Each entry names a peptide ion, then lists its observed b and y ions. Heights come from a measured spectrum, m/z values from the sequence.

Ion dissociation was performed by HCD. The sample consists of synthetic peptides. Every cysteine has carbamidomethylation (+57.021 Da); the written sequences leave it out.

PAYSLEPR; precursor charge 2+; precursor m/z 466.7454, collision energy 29
169.097	48 (b2)
175.119	5 (y1)
272.172	44 (y2)
332.160	8 (b3)
401.214	5 (y3)
419.193	3 (b4)
514.298	13 (y4)
601.330	43 (y5)
661.319	2 (b6)
764.394	100 (y6)
835.431	68 (y7)

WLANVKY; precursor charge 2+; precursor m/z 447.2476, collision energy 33
182.081	40 (y1)
300.171	28 (b2)
310.176	100 (y2)
371.208	11 (b3)
409.245	21 (y3)
485.251	3 (b4)
523.287	20 (y4)
584.319	4 (b5)
594.325	74 (y5)
707.409	44 (y6)
712.414	2 (b6)

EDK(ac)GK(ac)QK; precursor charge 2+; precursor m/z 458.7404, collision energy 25
147.113	20 (y1)
245.077	5 (b2)
275.171	17 (y2)
336.706	35 (y5++)
394.219	5 (y6++)
415.182	6 (b3)
445.277	13 (y3)
502.298	100 (y4)
672.404	14 (y5)
787.431	4 (y6)

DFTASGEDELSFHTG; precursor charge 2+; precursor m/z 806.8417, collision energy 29
177.087	6 (y2)
263.103	79 (b2)
314.146	54 (y3)
364.150	68 (b3)
435.187	14 (b4)
461.214	19 (y4)
522.219	14 (b5)
548.246	53 (y5)
579.241	7 (b6)
661.330	31 (y6)
675.794	13 (y13++)
790.373	19 (y7)
905.400	28 (y8)
1034.443	16 (y9)
1091.464	70 (y10)
1178.496	100 (y11)
1249.533	38 (y12)
1350.581	15 (y13)

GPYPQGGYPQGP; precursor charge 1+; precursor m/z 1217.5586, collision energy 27
318.145	5 (b3)
398.203	73 (y4)
415.198	3 (b4)
543.256	11 (b5)
561.267	24 (y5)
600.278	10 (b6)
657.299	17 (b7)
675.310	5 (y7)
820.362	100 (b8)
900.421	92 (y9)
917.415	5 (b9)
1045.474	26 (b10)
1063.484	10 (y10)
1102.495	23 (b11)

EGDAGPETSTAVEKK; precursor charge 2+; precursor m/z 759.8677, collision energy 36
147.113	28 (y1)
187.071	23 (b2)
275.208	67 (y2)
302.098	62 (b3)
373.135	5 (b4)
404.250	37 (y3)
430.157	13 (b5)
432.245	4 (y8++)
496.767	3 (y9++)
503.319	33 (y4)
545.293	43 (y10++)
573.804	28 (y11++)
609.322	4 (y12++)
656.252	3 (b7)
675.404	29 (y6)
695.346	4 (y14++)
762.436	58 (y7)
863.483	84 (y8)
992.526	37 (y9)
1089.579	100 (y10)
1146.600	68 (y11)
1217.637	11 (y12)
1332.664	3 (y13)

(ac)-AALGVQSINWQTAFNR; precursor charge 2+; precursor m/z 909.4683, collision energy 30
175.119	5 (y1)
185.092	10 (b2)
289.162	12 (y2)
298.176	33 (b3)
355.198	100 (b4)
436.230	16 (y3)
454.266	35 (b5)
507.267	14 (y4)
582.325	2 (b6)
608.315	21 (y5)
669.357	6 (b7)
682.839	1 (y11++)
736.374	16 (y6)
817.426	1 (y14++)
922.453	16 (y7)
1036.496	35 (y8)
1082.563	6 (b10)
1149.580	12 (y9)
1236.612	29 (y10)
1364.671	28 (y11)
1463.739	3 (y12)
1520.760	7 (y13)

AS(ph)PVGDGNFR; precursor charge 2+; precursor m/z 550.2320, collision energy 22
175.119	5 (y1)
239.043	12 (b2)
322.187	1 (y2)
431.214	100 (y8++)
435.164	12 (b4)
436.230	1 (y3)
493.252	14 (y4)
514.714	4 (y9++)
607.212	2 (b6)
608.279	9 (y5)
665.300	64 (y6)
764.369	16 (y7)
861.421	19 (y8)

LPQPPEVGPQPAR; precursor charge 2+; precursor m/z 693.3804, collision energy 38
175.119	8 (y1)
211.144	12 (b2)
339.203	7 (b3)
343.209	9 (y3)
475.756	19 (y9++)
524.283	68 (y10++)
568.320	13 (y5)
625.342	34 (y6)
724.410	31 (y7)
853.453	15 (y8)
950.505	61 (y9)
1047.558	100 (y10)
1175.617	11 (y11)
1272.670	2 (y12)

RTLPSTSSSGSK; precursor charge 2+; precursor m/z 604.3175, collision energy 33
147.113	92 (y1)
234.145	81 (y2)
258.156	11 (b2)
291.166	81 (y3)
371.240	64 (b3)
378.198	55 (y4)
419.201	9 (y9++)
465.230	32 (y5)
468.293	4 (b4)
531.265	4 (b11++)
552.262	19 (y6)
555.325	21 (b5)
653.310	15 (y7)
656.373	38 (b6)
740.342	11 (y8)
743.405	45 (b7)
830.437	57 (b8)
837.395	70 (y9)
917.469	53 (b9)
950.479	17 (y10)
974.490	100 (b10)
1051.527	17 (y11)
1061.522	79 (b11)